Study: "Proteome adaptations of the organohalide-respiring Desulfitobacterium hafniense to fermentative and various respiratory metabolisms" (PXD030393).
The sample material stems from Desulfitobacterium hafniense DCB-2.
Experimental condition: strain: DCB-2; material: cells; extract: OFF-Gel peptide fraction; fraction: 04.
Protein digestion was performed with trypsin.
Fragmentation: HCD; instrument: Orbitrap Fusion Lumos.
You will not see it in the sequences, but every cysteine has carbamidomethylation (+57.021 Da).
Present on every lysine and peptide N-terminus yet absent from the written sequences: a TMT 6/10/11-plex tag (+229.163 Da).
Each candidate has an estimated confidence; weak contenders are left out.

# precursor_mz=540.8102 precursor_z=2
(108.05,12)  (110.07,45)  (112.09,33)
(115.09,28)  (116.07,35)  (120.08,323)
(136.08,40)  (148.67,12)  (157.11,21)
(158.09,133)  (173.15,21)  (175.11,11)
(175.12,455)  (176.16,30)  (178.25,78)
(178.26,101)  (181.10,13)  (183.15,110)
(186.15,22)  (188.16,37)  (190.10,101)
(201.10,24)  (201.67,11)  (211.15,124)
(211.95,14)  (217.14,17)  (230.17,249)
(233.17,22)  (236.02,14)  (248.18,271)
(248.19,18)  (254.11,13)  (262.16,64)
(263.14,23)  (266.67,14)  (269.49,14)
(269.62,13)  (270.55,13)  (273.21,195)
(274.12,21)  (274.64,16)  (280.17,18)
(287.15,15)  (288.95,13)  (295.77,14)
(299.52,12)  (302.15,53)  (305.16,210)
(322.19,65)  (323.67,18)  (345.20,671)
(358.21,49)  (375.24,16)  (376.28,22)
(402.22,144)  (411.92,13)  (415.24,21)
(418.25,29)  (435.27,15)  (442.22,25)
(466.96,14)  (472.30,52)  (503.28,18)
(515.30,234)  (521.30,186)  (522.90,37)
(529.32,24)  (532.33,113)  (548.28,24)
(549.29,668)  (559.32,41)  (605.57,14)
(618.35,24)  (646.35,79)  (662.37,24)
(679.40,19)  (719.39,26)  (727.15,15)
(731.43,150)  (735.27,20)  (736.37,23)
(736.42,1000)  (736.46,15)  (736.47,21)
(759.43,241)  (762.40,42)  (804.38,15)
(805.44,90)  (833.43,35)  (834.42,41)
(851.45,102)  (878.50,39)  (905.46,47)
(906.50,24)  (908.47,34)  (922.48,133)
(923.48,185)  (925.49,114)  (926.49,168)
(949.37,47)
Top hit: N[Deamidated]GFPLFR (confidence 99%)
Mods: deamidation on N1; Elemental formula: C49[13C]4H78N11[15N]O12; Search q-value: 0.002; From protein: Phosphatidylglycerol--prolipoprotein diacylglyceryl transferase (lgt, B8FP79); Precursor neutral mass: 1079.606 Da
Ions assigned: 736.42 y6+; 345.20 b1+; 549.29 b3+; 175.12 y1+; 120.08 immonium F; 230.17 tag ion; 759.43 b5+; 515.30 y4-NH3+; 305.16 y2-NH3+; 521.30 a3+; 731.43 a5+; 402.22 b2+; 158.09 y1-NH3+; 211.15 internal PL; 532.33 y4+; 183.15 internal PL-CO; 646.35 b4+; 322.19 y2+; 302.15 internal GFP; 358.21 internal FPL; 878.50 a6+; 112.09 immonium R-NH3; 418.25 y3-NH3+; 719.39 y6-NH3+; 662.37 y5-NH3+; 618.35 a4+; 906.50 b6+; 415.24 internal GFPL; 157.11 y1-H2O+; 679.40 y5+; 435.27 y3+; 266.67 y4++